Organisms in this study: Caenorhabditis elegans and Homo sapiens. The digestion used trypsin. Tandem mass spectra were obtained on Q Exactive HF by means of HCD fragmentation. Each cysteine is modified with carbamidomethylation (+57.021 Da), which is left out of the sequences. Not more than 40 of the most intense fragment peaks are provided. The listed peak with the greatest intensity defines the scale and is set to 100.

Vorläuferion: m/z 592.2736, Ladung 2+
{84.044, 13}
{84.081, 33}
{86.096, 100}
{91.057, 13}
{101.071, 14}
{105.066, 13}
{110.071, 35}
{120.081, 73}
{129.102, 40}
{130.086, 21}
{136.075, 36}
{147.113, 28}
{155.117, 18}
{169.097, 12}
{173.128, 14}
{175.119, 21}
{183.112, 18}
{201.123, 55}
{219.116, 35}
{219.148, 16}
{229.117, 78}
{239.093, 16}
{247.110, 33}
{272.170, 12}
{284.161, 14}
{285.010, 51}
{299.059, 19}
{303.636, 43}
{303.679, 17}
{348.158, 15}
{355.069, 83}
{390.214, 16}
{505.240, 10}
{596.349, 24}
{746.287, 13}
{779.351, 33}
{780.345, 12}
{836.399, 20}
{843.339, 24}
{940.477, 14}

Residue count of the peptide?
Peptide length = 10 residues.

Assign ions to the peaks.
y1	147.113
y3	390.214
y4	505.240
y7	836.399
b2	247.110
b3	348.158
y1-H2O	129.102
y1-NH3	130.086
b2-CH4SO	183.112
b3-CH4SO	284.161
a2	219.116
imm. K-NH3	84.081
imm. Y	136.075

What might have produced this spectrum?
- M[+15.9949]VTPYAN[+0.9840]GWK (secure)